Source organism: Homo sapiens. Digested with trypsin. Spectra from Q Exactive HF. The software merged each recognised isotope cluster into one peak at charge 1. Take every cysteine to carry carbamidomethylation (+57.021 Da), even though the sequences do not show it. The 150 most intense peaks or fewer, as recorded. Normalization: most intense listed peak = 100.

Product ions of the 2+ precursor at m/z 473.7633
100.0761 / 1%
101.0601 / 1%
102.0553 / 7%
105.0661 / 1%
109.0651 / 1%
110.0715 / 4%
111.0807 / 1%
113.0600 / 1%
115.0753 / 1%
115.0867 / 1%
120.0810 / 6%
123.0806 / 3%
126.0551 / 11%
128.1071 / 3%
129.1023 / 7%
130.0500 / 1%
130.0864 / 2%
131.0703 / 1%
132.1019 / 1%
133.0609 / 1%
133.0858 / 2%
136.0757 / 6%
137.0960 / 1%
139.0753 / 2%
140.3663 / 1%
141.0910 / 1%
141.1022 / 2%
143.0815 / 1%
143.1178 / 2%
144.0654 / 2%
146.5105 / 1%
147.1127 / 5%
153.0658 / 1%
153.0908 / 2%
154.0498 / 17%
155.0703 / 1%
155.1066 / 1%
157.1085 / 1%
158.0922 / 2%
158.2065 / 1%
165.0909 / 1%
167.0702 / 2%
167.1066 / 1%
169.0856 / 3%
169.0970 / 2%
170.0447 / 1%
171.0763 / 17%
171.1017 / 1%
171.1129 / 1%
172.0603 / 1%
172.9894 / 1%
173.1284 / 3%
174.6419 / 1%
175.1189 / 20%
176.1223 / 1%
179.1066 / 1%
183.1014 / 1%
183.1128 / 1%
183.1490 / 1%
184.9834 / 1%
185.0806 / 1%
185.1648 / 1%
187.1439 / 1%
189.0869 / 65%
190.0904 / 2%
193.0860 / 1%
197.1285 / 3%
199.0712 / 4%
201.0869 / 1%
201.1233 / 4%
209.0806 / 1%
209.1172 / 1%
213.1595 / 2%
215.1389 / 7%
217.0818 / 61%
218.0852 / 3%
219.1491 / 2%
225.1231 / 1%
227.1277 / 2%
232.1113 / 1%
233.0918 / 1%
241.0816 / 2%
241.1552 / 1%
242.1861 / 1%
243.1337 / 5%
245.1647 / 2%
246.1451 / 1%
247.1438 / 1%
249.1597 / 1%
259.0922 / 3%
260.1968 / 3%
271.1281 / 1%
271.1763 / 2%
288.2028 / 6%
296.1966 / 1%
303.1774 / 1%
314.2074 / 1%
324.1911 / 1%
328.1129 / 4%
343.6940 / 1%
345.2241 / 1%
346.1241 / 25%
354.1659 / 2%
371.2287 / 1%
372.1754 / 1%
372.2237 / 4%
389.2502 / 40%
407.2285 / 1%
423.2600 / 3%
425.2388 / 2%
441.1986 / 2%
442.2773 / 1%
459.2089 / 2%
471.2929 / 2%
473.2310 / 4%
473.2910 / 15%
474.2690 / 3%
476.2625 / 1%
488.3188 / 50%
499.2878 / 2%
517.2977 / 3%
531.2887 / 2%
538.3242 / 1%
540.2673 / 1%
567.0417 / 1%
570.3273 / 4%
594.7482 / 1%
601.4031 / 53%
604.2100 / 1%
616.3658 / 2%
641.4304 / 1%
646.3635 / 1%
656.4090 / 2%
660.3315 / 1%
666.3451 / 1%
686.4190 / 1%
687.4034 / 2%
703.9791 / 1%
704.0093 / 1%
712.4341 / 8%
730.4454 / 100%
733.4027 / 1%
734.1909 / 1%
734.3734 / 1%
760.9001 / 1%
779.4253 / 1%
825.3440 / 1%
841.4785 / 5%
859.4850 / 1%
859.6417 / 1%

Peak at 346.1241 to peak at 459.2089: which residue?
Spacing 113.0848 -> leucine or isoleucine (L/I), residue mass 113.0841.

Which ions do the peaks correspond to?
y1 +R 175.1189, y2 +L 288.2028, y3 +T 389.2502, y4 +V 488.3188, y5 +L 601.4031, y6 +E 730.4454, y7 +E 859.4850, b2 +SE 217.0818, b3 +E 346.1241, b4 +L 459.2089, y1-H2O 157.1085, y1-NH3 158.0922, y2-NH3 271.1763, y3-NH3 372.2237, y4-NH3 471.2929, y6-H2O 712.4341, y7-H2O 841.4785, b2-H2O 199.0712, b3-H2O 328.1129, b4-H2O 441.1986, b5-H2O 540.2673, a2 189.0869, internal VT-CO 173.1284, internal VT-H2O 183.1128, internal LV-CO 185.1648, internal TL-CO 187.1439, internal TL-H2O 197.1285, internal VT 201.1233, internal LV 213.1595, internal TL 215.1389, internal EL-H2O 225.1231, internal EE-H2O 241.0816, internal EL 243.1337, internal EE 259.0922, internal LVT-H2O 296.1966, internal LVT 314.2074, internal EEL-H2O 354.1659, internal EEL 372.1754, immonium E 102.0553, y1 M+1 176.1223, a2 M+1 190.0904, b2 M+1 218.0852

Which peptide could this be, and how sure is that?
SEELVTLR (0.99)

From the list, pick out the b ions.
b2, b3 and b4.

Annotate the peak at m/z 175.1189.
m/z 175.1189 is identified as y1, representing the last residue (R), charge 1+.

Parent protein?
Glutathione reductase, mitochondrial (GSR, P00390), residues 515 to 522.